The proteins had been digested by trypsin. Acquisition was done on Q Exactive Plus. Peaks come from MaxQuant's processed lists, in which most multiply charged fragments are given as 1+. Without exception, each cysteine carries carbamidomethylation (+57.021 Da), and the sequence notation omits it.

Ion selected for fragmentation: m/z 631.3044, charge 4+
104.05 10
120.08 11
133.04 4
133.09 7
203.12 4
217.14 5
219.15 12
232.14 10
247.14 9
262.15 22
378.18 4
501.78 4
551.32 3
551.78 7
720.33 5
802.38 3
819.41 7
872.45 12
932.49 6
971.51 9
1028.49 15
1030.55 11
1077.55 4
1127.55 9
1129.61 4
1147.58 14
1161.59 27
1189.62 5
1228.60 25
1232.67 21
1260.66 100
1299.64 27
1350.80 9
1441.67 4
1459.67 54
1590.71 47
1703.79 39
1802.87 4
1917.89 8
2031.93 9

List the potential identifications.
VFMLNDVLMCATVSSRPSHDSR
Match confidence: 99%

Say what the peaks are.
262.15: y2, 1028.49: y9, 1127.55: y10, 1228.60: y11, 1299.64: y12, 1459.67: y13, 1590.71: y14, 1703.79: y15, 1802.87: y16, 1917.89: y17, 2031.93: y18, 247.14: b2, 378.18: b3, 720.33: b6, 819.41: b7, 932.49: b8, 1441.67: y13-H2O, 802.38: b7-NH3, 219.15: a2, 104.05: M immonium, 120.08: F immonium, 133.04: C(cam) immonium

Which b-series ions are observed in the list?
b2, b3, b6, b7 and b8.

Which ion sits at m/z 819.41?
The signal at m/z 819.41 corresponds to b7, namely the first 7 residues (VFMLNDV), charge 1+.

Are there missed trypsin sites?
No site was missed.

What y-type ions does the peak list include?
y2, y9, y10, y11, y12, y13, y14, y15, y16, y17 and y18.